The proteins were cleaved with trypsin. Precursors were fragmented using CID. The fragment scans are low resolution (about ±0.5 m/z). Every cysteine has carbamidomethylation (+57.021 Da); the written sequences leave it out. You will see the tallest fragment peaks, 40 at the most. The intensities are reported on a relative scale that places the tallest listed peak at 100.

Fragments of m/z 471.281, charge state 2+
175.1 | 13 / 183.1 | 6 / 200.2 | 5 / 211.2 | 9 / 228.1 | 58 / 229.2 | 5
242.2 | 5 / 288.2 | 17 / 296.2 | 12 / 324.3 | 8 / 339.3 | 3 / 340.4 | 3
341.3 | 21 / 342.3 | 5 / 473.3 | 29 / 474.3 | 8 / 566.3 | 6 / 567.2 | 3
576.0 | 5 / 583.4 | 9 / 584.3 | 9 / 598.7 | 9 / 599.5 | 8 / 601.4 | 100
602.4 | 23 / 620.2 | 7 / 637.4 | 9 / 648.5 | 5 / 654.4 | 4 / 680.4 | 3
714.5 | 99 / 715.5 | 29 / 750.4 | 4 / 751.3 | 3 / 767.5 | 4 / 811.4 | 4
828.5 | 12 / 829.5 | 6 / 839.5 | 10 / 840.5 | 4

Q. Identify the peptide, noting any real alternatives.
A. LNIQNALR
Match confidence: secure

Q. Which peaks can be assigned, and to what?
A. y1 at 175.1, a2 at 200.2, b2-NH3 at 211.2, b2 at 228.1, y2 at 288.2, b3-NH3 at 324.3, b3 at 341.3, y4 at 473.3, y4 isotope at 474.3, b5-NH3 at 566.3, b5 at 583.4, y5-NH3 at 584.3, y5 at 601.4, y5 isotope at 602.4, b6-NH3 at 637.4, b6 at 654.4, y6 at 714.5, y6 isotope at 715.5, b7-NH3 at 750.4, b7-NH3 isotope at 751.3, b7 at 767.5, y7-NH3 at 811.4, y7 at 828.5, y7 isotope at 829.5

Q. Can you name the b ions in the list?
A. b2, b3, b5, b6 and b7.

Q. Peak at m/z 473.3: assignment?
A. m/z 473.3 is y4: the last 4 residues (NALR), charge 1+.